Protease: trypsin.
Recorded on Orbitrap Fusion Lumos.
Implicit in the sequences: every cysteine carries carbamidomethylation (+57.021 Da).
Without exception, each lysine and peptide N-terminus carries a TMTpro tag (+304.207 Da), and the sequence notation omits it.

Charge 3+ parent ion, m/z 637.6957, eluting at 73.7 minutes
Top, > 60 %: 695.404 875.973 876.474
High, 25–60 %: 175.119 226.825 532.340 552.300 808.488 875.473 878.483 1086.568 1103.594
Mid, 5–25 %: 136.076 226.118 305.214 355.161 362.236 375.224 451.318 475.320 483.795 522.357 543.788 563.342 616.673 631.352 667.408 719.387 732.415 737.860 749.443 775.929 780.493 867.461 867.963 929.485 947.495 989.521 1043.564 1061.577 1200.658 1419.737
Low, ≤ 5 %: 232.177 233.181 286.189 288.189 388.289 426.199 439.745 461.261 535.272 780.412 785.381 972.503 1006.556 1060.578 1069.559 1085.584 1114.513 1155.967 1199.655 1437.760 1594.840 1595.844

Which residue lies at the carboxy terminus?
Arginine, R.

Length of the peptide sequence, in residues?
Its length is 14 residues.

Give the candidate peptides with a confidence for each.
1) GIGYLPQEASIFRR, 99%

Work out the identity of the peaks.
m/z 695.404: b4
m/z 532.340: b3
m/z 808.488: b5
m/z 1086.568: y9-NH3
m/z 552.300: y9^2
m/z 175.119: y1
m/z 878.483: y7
m/z 1103.594: y9
m/z 667.408: a4
m/z 136.076: imm(Y)
m/z 375.224: y6^2
m/z 543.788: y9-NH3^2
m/z 226.118: int(PQ)
m/z 732.415: y6-NH3
m/z 475.320: b2
m/z 749.443: y6
m/z 355.161: int(PQE)
m/z 989.521: y8-NH3
m/z 305.214: whole tag
m/z 780.493: a5
m/z 362.236: b1
m/z 1419.737: y12-NH3
m/z 426.199: int(PQEA)
m/z 439.745: y7^2
m/z 461.261: y3-NH3
m/z 1085.584: y9-H2O
m/z 1199.655: y10-NH3

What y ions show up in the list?
y1, y6, y7 and y9.

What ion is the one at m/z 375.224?
The peak at m/z 375.224 comes from y6^2, that is, the last 6 residues (ASIFRR), charge 2+.

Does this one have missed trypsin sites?
Uncut after R13; total 1.